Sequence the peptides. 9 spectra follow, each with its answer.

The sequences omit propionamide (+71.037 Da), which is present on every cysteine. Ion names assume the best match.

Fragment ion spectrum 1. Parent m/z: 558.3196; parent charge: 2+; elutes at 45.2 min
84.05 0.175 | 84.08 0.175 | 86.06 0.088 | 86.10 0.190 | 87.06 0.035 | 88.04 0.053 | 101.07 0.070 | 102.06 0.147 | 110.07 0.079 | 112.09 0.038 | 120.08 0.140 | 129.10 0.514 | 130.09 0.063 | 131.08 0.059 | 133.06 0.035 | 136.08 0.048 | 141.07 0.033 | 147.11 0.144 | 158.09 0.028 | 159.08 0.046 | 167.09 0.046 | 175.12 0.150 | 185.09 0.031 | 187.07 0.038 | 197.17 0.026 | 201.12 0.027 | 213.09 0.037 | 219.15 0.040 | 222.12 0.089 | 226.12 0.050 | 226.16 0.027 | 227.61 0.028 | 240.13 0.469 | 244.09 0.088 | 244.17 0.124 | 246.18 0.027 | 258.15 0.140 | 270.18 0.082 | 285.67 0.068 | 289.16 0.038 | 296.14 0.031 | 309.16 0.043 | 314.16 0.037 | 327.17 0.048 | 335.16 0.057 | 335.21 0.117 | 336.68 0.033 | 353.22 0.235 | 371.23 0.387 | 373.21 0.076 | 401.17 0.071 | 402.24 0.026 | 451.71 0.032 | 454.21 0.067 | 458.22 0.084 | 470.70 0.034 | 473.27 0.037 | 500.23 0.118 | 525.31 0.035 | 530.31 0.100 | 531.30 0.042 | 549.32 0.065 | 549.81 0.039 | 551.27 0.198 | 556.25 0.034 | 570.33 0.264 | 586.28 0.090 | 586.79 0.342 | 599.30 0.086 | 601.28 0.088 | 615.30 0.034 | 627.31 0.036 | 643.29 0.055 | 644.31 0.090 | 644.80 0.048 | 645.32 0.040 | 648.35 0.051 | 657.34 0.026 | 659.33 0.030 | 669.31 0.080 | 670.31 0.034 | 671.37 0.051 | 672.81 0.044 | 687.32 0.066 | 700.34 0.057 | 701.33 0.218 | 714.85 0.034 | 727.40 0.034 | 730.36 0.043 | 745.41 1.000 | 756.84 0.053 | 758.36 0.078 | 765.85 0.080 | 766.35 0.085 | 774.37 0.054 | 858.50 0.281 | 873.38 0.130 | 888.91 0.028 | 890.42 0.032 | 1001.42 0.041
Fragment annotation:
mz,ion
147.11,y1
246.18,y2
648.35,y6
745.41,y7
373.21,y7++
858.50,y8
258.15,b2
371.23,b3
129.10,y1-H2O
130.09,y1-NH3
727.40,y7-H2O
240.13,b2-H2O
353.22,b3-H2O
102.06,a1
549.32,precursor-H2O++
549.81,precursor-NH3++
401.17,internal PSSE
500.23,internal PSSEV
599.30,internal PSSEVV
84.05,imm(E-H2O)
84.08,imm(K-NH3)
86.10,imm(L/I)
Suggested sequence: EKLPSSEVVK - 95%
Theoretical neutral mass: 1114.6234 Da
Intensity explained: 47%
Protein: TRAF-interacting protein with FHA domain-containing protein A (TIFA, Q96CG3)
Position in protein: 39-48
Species: Homo sapiens
Neutral mass: 1114.625 Da

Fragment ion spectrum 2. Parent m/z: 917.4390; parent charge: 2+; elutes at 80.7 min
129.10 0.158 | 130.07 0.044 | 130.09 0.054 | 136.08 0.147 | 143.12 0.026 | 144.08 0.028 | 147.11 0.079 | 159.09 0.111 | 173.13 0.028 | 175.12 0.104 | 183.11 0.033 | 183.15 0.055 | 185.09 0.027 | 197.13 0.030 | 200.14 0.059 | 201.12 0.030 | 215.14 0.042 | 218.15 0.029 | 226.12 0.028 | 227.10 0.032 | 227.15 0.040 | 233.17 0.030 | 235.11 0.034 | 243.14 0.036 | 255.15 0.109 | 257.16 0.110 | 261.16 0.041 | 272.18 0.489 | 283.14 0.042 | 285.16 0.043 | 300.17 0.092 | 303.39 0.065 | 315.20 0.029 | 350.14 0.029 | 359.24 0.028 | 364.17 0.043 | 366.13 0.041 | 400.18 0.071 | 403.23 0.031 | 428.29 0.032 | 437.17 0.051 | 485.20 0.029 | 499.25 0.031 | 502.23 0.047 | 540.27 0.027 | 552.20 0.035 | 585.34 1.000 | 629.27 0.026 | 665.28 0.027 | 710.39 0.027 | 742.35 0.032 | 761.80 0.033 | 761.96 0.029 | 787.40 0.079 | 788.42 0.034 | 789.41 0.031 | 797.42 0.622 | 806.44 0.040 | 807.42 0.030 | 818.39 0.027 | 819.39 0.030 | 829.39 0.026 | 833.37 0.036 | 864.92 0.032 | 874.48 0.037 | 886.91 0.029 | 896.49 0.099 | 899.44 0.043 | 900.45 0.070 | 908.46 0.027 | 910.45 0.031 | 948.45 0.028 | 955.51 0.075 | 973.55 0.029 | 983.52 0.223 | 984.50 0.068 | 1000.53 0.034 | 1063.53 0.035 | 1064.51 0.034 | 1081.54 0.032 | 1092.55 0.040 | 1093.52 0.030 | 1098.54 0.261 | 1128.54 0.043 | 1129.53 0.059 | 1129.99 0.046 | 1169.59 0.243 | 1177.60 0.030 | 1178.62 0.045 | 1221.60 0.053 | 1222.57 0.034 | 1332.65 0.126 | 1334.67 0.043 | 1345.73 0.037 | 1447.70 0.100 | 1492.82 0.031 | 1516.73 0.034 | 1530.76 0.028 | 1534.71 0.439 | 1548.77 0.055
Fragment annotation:
mz,ion
175.12,y1
359.24,y3
585.34,y5
797.42,y7
896.49,y8
983.52,y9
1098.54,y10
1169.59,y11
1332.65,y12
1447.70,y13
1534.71,y14
300.17,b2
502.23,b4
665.28,b5
272.18,a2
173.13,internal IS-CO
183.11,internal IS-H2O
197.13,internal VP
201.12,internal IS
227.10,internal PE
235.11,internal YA
350.14,internal DYA
366.13,internal SDY
437.17,internal SDYA
136.08,imm(Y)
159.09,imm(W)
Suggested sequence: WISDYADSVPDPEALR - 99%
Theoretical neutral mass: 1832.8581 Da
Intensity explained: 59%
Protein: Ribosomal RNA-processing protein 7 homolog A (RRP7A, Q9Y3A4)
Position in protein: 155-170
Species: Homo sapiens
Neutral mass: 1832.863 Da

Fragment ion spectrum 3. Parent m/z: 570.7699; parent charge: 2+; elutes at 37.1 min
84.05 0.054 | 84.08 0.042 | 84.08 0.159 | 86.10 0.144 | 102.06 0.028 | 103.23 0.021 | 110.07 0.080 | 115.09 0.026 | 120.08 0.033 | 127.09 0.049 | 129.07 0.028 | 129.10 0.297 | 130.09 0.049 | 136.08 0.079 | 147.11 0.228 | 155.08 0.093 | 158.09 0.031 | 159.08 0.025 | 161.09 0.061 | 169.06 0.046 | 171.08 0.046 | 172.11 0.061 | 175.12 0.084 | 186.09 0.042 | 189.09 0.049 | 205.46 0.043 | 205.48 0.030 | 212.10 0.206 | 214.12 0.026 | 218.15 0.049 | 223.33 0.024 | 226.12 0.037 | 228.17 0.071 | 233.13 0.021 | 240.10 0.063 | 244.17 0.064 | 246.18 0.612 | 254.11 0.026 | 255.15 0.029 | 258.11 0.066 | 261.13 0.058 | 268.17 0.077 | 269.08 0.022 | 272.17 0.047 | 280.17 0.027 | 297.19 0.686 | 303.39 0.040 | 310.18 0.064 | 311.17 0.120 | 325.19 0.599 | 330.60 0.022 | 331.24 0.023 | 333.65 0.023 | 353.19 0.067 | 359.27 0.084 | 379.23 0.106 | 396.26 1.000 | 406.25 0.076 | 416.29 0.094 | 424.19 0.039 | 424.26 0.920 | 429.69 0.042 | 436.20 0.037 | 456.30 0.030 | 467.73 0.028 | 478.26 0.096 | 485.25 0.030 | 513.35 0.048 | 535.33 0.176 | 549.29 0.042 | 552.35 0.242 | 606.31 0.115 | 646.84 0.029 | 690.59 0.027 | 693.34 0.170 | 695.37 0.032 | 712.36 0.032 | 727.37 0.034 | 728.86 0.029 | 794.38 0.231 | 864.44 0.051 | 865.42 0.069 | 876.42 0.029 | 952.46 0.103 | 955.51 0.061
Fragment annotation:
mz,ion
175.12,y1
436.20,y3
549.29,y4
606.31,y5
693.34,y6
794.38,y7
865.42,y8
952.46,y9
189.09,b2
158.09,y1-NH3
467.73,y9-H2O++
171.08,b2-H2O
258.11,b3-H2O
161.09,a2
86.10,imm(L/I)
Suggested sequence: TSSATSGLSCR - 90%
Theoretical neutral mass: 1139.5241 Da
Intensity explained: 14%
Protein: Cilia- and flagella-associated protein 97 (CFAP97, Q9P2B7)
Position in protein: 495-505
Species: Homo sapiens
Neutral mass: 1139.525 Da

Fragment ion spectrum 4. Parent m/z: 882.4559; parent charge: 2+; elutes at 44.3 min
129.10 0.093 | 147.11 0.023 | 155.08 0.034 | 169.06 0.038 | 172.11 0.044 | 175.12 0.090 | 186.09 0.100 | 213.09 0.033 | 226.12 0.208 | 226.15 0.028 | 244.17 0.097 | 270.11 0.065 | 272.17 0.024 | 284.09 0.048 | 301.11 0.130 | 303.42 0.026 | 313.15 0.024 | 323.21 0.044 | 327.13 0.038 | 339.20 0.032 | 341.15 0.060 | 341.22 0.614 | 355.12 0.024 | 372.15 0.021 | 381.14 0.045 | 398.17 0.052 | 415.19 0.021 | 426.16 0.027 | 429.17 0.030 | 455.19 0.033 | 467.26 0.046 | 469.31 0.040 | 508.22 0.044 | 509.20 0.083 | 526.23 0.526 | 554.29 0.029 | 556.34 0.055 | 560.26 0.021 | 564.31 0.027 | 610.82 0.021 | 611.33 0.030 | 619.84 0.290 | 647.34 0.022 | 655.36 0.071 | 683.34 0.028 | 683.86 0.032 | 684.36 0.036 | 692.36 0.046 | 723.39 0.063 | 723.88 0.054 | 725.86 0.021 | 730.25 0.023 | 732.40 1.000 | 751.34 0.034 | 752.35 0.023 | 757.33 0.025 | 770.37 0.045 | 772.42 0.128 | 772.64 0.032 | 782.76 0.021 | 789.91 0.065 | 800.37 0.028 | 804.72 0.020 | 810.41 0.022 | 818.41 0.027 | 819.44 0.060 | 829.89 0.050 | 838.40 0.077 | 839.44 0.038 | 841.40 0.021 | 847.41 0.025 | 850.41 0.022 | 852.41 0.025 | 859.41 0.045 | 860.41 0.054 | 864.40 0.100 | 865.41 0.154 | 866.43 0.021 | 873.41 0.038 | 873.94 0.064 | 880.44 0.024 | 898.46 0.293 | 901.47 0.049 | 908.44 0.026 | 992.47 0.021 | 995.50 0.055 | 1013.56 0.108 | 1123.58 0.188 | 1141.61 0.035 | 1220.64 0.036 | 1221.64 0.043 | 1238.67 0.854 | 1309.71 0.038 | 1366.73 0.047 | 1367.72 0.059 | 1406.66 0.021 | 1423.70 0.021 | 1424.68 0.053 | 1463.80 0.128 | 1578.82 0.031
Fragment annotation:
mz,ion
147.11,y1
244.17,y2
341.22,y3
469.31,y4
556.34,y5
772.42,y7
1013.56,y9
1141.61,y10
1238.67,y11
619.84,y11++
1309.71,y12
655.36,y12++
1366.73,y13
1463.80,y14
732.40,y14++
1578.82,y15
789.91,y15++
186.09,b2
301.11,b3
398.17,b4
455.19,b5
526.23,b6
751.34,b8
992.47,b10
129.10,y1-H2O
226.15,y2-H2O
323.21,y3-H2O
1221.64,y11-NH3
611.33,y11-NH3++
723.39,y14-H2O++
723.88,y14-NH3++
169.06,b2-NH3
284.09,b3-NH3
381.14,b4-NH3
508.22,b6-H2O
509.20,b6-NH3
1406.66,b14-NH3
752.35,b15-NH3++
873.94,precursor-NH3++
155.08,internal PG
213.09,internal DP
226.12,internal PQ
270.11,internal DPG
339.20,internal PQL
467.26,internal PQLQ
554.29,internal PQLQS
564.31,internal PGAPQL
683.34,internal PQLQSE
1367.72,y13 13C
Suggested sequence: GQDPGAPQLQSESKPPK - 99%
Theoretical neutral mass: 1762.8850 Da
Intensity explained: 71%
Protein: G patch domain-containing protein 4 (GPATCH4, Q5T3I0)
Position in protein: 187-203
Species: Homo sapiens
Neutral mass: 1762.897 Da

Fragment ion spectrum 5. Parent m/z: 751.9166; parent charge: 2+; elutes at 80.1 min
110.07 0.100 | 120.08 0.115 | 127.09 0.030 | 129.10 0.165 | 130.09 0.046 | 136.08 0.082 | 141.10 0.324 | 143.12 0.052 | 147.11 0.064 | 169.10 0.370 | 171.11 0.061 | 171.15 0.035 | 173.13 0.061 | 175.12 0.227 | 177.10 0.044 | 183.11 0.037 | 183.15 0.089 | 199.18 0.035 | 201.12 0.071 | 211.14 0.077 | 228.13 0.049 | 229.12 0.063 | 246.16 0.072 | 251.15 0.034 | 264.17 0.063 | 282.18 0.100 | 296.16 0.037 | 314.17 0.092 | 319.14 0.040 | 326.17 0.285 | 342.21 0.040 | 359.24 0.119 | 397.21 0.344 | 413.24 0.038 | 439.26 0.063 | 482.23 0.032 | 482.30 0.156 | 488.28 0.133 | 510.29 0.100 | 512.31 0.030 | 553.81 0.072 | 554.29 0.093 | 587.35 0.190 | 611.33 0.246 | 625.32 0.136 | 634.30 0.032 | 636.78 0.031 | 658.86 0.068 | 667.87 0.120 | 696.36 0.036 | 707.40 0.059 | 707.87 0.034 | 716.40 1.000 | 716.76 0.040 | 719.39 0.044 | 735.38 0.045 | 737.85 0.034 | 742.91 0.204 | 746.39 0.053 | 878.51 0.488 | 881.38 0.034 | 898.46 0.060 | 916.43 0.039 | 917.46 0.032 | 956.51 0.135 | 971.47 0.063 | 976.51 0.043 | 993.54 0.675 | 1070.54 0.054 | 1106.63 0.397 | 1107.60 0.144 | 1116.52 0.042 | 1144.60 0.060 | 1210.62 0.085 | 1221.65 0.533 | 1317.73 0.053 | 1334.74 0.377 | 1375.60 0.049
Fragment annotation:
mz,ion
175.12,y1
246.16,y2
359.24,y3
488.28,y4
587.35,y5
878.51,y7
993.54,y8
1106.63,y9
553.81,y9++
1221.65,y10
611.33,y10++
1334.74,y11
667.87,y11++
716.40,y12++
169.10,b2
282.18,b3
397.21,b4
510.29,b5
625.32,b6
1144.60,b10
342.21,y3-NH3
976.51,y8-NH3
658.86,y11-H2O++
707.40,y12-H2O++
264.17,b3-H2O
898.46,b8-H2O
141.10,a2
482.30,a5
742.91,precursor-H2O++
183.15,internal PL-CO
201.12,internal LD-CO
211.14,internal PL
229.12,internal LD
296.16,internal EIA-H2O
314.17,internal EIA
326.17,internal PLD
413.24,internal VEIA
439.26,internal PLDL
136.08,imm(Y)
Suggested sequence: APLDLDKYVEIAR - 99%
Theoretical neutral mass: 1501.8140 Da
Intensity explained: 78%
Protein: Serine/threonine-protein phosphatase 6 catalytic subunit (PPP6C, O00743)
Position in protein: 2-14
Species: Homo sapiens
Neutral mass: 1501.819 Da

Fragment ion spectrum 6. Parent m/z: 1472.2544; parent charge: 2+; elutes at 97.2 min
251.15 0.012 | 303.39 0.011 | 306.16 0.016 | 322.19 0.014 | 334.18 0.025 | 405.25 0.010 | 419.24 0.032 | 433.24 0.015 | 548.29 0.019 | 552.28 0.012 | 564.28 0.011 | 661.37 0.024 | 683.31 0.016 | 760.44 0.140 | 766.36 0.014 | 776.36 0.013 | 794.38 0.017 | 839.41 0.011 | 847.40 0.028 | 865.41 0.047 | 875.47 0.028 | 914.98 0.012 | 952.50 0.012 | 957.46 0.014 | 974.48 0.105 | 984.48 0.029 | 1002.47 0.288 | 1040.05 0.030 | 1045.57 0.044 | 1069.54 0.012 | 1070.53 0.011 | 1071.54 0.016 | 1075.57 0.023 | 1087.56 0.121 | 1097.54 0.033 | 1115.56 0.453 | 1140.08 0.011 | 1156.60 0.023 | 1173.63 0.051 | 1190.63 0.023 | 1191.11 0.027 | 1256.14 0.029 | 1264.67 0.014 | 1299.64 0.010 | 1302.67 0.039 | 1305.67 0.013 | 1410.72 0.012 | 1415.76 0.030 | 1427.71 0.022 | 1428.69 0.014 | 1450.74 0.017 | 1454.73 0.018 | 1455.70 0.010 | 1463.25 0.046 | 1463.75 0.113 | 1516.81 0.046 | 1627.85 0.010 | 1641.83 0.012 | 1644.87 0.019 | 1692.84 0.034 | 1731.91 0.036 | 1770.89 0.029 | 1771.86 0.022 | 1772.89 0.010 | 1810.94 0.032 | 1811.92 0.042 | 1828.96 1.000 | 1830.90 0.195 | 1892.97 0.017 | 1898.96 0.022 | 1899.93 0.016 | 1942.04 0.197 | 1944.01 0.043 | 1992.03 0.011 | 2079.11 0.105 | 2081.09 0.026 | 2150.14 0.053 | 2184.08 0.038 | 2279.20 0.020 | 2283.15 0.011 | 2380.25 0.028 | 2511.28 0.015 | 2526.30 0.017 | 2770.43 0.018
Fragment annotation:
mz,ion
306.16,y2
419.24,y3
548.29,y4
661.37,y5
760.44,y6
875.47,y7
1045.57,y9
1173.63,y10
1302.67,y11
1415.76,y12
1516.81,y13
1644.87,y14
1731.91,y15
1828.96,y16
914.98,y16++
1942.04,y17
2079.11,y18
1040.05,y18++
2150.14,y19
1075.57,y19++
2279.20,y20
1140.08,y20++
2380.25,y21
1190.63,y21++
2511.28,y22
1256.14,y22++
1305.67,y23++
334.18,b3
433.24,b4
564.28,b5
794.38,b7
865.41,b8
1002.47,b9
1115.56,b10
1299.64,b12
1427.71,b13
1641.83,b15
1770.89,b16
1898.96,b17
2184.08,b20
2283.15,b21
1156.60,y10-NH3
1627.85,y14-NH3
1810.94,y16-H2O
1811.92,y16-NH3
776.36,b7-H2O
847.40,b8-H2O
984.48,b9-H2O
1097.54,b10-H2O
974.48,a9
1087.56,a10
1463.25,precursor-H2O++
1463.75,precursor-NH3++
251.15,internal HL
322.19,internal AHL
Suggested sequence: YGLVMTEAHLPSQTLEQGLDVLEIMR - 99%
Theoretical neutral mass: 2942.4882 Da
Intensity explained: 85%
Protein: WASH complex subunit 4 (WASHC4, Q2M389)
Position in protein: 762-787
Species: Homo sapiens
Neutral mass: 2942.494 Da

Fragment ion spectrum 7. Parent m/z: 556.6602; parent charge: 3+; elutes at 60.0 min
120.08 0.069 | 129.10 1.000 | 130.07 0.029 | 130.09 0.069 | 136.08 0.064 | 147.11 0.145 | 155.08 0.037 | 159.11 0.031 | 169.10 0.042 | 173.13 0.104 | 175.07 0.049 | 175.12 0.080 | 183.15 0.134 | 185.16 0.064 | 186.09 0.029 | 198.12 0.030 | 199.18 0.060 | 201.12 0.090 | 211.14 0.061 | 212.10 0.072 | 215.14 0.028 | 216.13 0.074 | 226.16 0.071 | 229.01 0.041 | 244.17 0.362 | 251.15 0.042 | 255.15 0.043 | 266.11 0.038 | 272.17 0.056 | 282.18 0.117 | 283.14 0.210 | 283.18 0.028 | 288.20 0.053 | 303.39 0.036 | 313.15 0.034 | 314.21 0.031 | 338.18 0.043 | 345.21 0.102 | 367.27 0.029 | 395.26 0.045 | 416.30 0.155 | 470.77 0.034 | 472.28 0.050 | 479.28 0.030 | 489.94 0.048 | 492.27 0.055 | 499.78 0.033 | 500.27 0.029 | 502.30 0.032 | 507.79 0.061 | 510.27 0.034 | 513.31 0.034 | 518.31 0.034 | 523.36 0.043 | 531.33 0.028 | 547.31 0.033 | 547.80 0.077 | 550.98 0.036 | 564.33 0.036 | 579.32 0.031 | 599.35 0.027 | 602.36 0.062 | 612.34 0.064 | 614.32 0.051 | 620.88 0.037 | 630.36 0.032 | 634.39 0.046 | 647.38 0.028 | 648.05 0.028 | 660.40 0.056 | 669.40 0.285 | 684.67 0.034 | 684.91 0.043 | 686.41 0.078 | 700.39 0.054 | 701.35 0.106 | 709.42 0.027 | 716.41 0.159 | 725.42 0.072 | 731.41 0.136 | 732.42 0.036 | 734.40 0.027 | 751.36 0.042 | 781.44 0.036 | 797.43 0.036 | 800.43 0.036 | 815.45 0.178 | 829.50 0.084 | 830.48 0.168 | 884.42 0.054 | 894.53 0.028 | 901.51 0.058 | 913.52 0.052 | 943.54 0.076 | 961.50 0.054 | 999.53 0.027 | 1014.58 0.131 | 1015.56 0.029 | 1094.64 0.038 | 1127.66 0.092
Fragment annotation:
mz,ion
147.11,y1
244.17,y2
345.21,y3
686.41,y6
815.45,y7
943.54,y8
472.28,y8++
1127.66,y10
564.33,y10++
620.88,y11++
669.40,y12++
518.31,y14+++
612.34,b6
725.42,b7
129.10,y1-H2O
130.09,y1-NH3
226.16,y2-H2O
797.43,y7-H2O
660.40,y12-H2O++
313.15,b3-H2O
175.07,a2
550.98,precursor-NH3+++
282.18,internal PIA
314.21,internal IVT
395.26,internal PIAL
500.27,internal LKEE
523.36,internal PIALK
Suggested sequence: DSKPIALKEEIVTPK - 99%
Theoretical neutral mass: 1666.9505 Da
Intensity explained: 44%
Protein: Cyclin-dependent kinase 12 (CDK12, Q9NYV4)
Position in protein: 502-516
Species: Homo sapiens
Neutral mass: 1666.959 Da

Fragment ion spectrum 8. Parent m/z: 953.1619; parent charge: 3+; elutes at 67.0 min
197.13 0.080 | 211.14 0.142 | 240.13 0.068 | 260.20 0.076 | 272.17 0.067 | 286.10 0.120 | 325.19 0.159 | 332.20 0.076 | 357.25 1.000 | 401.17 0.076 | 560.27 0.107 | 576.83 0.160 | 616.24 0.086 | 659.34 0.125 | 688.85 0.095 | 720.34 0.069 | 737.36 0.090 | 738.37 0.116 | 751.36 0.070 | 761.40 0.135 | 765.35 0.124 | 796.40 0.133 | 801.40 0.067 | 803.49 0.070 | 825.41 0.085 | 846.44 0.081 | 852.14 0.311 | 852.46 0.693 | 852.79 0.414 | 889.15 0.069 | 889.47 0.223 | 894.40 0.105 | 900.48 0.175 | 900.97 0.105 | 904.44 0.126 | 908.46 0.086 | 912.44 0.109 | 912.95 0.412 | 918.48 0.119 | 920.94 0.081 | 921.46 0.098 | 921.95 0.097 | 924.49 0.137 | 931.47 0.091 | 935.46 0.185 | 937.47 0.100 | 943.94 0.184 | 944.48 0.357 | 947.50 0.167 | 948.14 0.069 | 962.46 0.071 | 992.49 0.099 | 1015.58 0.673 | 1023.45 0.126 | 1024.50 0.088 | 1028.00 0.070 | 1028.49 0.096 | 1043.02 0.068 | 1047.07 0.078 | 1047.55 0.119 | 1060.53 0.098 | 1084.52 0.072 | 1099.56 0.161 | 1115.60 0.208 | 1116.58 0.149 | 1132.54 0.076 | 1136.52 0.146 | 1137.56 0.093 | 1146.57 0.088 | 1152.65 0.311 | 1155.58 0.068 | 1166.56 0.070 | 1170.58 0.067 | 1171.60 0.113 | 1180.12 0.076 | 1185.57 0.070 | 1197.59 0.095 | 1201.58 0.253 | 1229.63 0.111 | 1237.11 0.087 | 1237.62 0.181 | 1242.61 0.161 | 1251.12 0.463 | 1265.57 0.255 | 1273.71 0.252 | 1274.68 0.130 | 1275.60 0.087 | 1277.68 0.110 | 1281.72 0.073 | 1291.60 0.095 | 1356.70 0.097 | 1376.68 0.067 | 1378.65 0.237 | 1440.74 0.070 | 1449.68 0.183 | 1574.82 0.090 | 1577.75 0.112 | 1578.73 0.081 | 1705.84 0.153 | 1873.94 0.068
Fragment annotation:
mz,ion
260.20,y2
357.25,y3
803.49,y7
1015.58,y9
1152.65,y10
576.83,y10++
1047.07,y18++
1115.60,y19++
1277.68,y22++
401.17,b4
765.35,b7
894.40,b8
1023.45,b9
1136.52,b10
1265.57,b11
1378.65,b12
1449.68,b13
1577.75,b14
1705.84,b15
921.95,b16++
1028.00,b18++
1084.52,b19++
1201.58,b21++
1251.12,b22++
852.46,y15-H2O++
286.10,b3-H2O
912.95,b16-H2O++
1242.61,b22-NH3++
737.36,a7
947.50,precursor-NH3+++
197.13,internal PV
211.14,internal PI
325.19,internal PVQ
560.27,internal PDIYA
659.34,internal PDIYAV
1028.49,b18++ 13C
Suggested sequence: SSEPVQHEEIEIAQKHPDIYAVPIK - 99%
Theoretical neutral mass: 2856.4658 Da
Intensity explained: 51%
Protein: Isoform A2 of Tight junction protein 2 (TJP2, Q9UDY2-2)
Position in protein: 952-976
Species: Homo sapiens
Neutral mass: 2856.464 Da

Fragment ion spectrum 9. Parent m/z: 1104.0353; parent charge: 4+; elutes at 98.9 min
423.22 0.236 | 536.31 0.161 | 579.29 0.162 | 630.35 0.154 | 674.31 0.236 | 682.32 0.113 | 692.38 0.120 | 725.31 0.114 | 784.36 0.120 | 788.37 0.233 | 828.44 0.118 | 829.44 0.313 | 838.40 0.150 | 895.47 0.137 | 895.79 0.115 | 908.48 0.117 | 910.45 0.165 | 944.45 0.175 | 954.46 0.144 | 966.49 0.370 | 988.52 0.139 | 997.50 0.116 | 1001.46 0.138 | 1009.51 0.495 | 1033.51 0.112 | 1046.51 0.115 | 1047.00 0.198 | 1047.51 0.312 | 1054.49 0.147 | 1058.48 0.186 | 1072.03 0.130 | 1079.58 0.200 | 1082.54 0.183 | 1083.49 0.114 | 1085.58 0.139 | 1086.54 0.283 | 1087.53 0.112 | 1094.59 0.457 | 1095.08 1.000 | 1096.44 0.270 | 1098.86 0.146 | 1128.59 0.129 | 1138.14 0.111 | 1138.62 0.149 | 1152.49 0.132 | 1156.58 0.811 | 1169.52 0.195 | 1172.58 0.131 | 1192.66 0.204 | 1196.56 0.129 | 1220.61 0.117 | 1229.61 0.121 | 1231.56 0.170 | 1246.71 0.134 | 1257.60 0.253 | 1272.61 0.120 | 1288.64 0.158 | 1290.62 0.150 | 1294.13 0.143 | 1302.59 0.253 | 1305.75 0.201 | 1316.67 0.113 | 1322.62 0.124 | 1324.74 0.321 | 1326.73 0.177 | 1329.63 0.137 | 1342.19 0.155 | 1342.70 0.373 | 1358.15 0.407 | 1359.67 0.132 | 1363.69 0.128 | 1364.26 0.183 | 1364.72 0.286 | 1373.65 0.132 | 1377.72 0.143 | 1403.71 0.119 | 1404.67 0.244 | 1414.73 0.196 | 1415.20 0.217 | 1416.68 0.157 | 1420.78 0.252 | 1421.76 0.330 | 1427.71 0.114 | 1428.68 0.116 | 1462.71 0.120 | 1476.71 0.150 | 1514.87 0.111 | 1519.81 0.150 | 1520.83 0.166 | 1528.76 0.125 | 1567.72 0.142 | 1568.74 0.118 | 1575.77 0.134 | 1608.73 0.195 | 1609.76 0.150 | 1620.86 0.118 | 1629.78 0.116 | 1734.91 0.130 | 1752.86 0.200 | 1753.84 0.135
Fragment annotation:
mz,ion
725.31,y6
838.40,y7
1001.46,y8
1231.56,y10
1302.59,y11
1528.76,y13
1752.86,y15
1033.51,y18++
1229.61,y21++
1294.13,y22++
1329.63,y23++
1358.15,y24++
910.45,b8
1009.51,b9
1156.58,b10
1220.61,y21-H2O++
1567.72,b14-H2O
1568.74,b14-NH3
1272.61,b23-H2O++
1128.59,a10
Suggested sequence: DNVPFHSLVFPCSALGAEDNYTLVSHLIATEYLNYEDGK - 90%
Theoretical neutral mass: 4412.0947 Da
Intensity explained: 22%
Protein: Methionine--tRNA ligase, cytoplasmic (MARS1, P56192)
Position in protein: 555-593
Species: Homo sapiens
Neutral mass: 4412.112 Da

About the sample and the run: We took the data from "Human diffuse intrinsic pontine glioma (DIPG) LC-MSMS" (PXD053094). The biological source of the sample is Homo sapiens. Recorded for this sample: material: anti-Flag immunoprecipitate from whole-cell lysate; extract: Flag affinity pull-down, SDS-PAGE gel bands. Enzyme used for proteolysis: trypsin. The mass spectrometer used was Q Exactive HF, with HCD as the fragmentation method.